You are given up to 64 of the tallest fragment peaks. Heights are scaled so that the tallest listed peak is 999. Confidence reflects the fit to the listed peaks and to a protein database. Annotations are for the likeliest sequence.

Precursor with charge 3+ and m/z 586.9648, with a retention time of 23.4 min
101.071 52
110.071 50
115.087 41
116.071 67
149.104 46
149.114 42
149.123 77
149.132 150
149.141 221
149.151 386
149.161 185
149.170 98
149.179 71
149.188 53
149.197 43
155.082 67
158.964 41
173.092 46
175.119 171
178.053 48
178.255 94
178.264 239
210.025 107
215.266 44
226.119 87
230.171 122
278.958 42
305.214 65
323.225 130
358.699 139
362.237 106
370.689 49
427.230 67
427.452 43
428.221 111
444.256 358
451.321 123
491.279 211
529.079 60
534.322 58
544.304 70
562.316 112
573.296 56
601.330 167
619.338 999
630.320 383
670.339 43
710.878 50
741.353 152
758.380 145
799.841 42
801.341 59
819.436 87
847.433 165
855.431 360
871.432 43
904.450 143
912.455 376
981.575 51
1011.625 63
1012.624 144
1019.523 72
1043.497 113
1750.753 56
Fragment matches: {"y1 +R": 175.119, "y4 +P[Oxidation]GV": 444.256, "y5 +E": 573.296, "y6 +G": 630.320, "y7 +Q": 758.380, "y8 +P": 855.431, "y8²⁺": 428.221, "y9 +G": 912.455, "y10 +M": 1043.497, "b1 +[TMTpro]-G": 362.237, "b2 +E": 491.279, "b3 +A": 562.316, "b4 +G": 619.338, "b6 +PM": 847.433, "b7 +G": 904.450, "y4-NH3": 427.230, "y7-NH3": 741.353, "y7-H2O²⁺": 370.689, "b3-H2O": 544.304, "b4-H2O": 601.330, "a3": 534.322, "a6": 819.436, "internal-GP": 155.082, "internal-PQ": 226.119, "immonium Q": 101.071, "whole tag": 305.214}
Best candidate: [TMTpro]-GEAGPMGPQGEP[Oxidation]GVR
ID confidence: 70%
Alternative assignments: anything else (30%)
Measured neutral mass: 1757.873 Da

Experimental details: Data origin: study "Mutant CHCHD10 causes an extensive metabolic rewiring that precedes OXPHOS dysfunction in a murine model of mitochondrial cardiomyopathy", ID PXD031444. The sample derives from Mus musculus. Sample details: material: heart. The peptides result from digestion with trypsin. Spectra from Orbitrap Fusion Lumos, fragmentation method HCD.